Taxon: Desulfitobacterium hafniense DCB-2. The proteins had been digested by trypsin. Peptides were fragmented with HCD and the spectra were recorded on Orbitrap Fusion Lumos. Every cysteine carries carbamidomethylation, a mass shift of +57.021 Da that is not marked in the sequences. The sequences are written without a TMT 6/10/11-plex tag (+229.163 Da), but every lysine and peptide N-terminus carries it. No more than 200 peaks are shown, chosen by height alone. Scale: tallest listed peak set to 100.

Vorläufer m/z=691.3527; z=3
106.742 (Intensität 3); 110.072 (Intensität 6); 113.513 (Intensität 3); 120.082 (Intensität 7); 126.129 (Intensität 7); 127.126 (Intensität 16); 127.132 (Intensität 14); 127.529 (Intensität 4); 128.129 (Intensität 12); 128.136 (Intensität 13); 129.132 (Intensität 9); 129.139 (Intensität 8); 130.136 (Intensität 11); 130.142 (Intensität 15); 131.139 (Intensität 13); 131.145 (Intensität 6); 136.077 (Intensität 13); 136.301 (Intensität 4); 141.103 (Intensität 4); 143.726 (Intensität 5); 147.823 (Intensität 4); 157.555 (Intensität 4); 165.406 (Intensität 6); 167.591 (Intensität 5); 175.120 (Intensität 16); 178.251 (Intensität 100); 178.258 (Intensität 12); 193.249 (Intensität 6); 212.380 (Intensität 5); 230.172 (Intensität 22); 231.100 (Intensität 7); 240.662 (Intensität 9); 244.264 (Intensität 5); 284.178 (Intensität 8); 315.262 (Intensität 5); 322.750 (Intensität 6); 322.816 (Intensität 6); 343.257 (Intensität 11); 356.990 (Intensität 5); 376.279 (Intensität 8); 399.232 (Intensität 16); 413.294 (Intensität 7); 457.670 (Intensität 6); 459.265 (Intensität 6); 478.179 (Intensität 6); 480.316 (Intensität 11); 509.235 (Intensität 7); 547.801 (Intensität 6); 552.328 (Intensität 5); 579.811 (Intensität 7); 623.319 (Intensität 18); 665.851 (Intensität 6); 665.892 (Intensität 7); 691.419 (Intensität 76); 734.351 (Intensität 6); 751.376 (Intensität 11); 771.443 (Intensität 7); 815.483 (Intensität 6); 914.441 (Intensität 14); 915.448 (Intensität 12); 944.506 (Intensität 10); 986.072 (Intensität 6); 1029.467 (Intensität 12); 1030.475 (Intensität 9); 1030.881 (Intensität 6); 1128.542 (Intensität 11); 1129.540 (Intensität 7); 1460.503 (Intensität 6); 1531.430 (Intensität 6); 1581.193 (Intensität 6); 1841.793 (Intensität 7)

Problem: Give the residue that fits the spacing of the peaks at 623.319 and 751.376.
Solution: Between the peaks lies a gap of 128.057, matching glutamine (Q), for which the residue mass is 128.059.

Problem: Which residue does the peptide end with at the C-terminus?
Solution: Arginine (R)

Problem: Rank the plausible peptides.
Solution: IHSFTEVDYQGVYER
Match confidence: 0.99

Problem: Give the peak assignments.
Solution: 230.17 -> whole tag; 623.32 -> y5; 175.12 -> y1; 127.13 -> reporter; 399.23 -> b5-H2O++; 130.14 -> reporter; 914.44 -> y7; 127.13 -> reporter; 136.08 -> imm(Y); 128.14 -> reporter; 131.14 -> reporter; 128.13 -> reporter; 915.45 -> y7 13C; 1029.47 -> y8; 130.14 -> reporter; 1128.54 -> y9; 751.38 -> y6; 480.32 -> b2; 343.26 -> b1; 944.51 -> b6; 129.13 -> reporter; 1030.48 -> y8 13C; 240.66 -> b2++; 129.14 -> reporter; 284.18 -> b3++; 126.13 -> reporter; 120.08 -> imm(F); 579.81 -> b8++; 1129.54 -> y9 13C; 131.15 -> reporter; 734.35 -> y6-NH3; 110.07 -> imm(H); 315.26 -> a1

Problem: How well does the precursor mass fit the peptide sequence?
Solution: Error in ppm: +7.2 (calculated m/z 691.3477).

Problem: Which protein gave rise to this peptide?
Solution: ATP-dependent DNA helicase replicase (Dhaf_2268, B8FST8), residues 451 to 465.

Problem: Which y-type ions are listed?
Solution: y1, y5, y6, y7, y8 and y9.

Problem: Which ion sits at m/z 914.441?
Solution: Assignment for m/z 914.441: y7, i.e. the last 7 residues (YQGVYER), charge 1+.